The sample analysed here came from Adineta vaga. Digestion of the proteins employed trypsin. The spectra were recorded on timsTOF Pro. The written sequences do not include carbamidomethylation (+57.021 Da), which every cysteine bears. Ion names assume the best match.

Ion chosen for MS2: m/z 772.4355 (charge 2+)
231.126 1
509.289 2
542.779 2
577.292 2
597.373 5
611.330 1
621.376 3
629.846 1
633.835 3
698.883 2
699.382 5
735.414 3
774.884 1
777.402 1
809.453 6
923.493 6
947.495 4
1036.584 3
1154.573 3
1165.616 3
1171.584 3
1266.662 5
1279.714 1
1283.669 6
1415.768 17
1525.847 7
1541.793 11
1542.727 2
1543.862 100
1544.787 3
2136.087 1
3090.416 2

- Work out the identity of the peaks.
  597.373 = y5, 809.453 = y7 +PD, 923.493 = y8 +N, 1036.584 = y9 +I, 1165.616 = y10 +E, 1415.768 = y12 +HL, 621.376 = b5, 735.414 = b6 +N, 947.495 = b8 +PD, 542.779 = b9++ +H, 1171.584 = b10 +S, 699.382 = b12++ +II, 1154.573 = b10-NH3, 577.292 = b10-H2O++, 1266.662 = b11-H2O, 633.835 = b11-H2O++, 1543.862 = prec

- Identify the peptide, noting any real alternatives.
  1. KHLEINPDHSIIK (confident, 99%)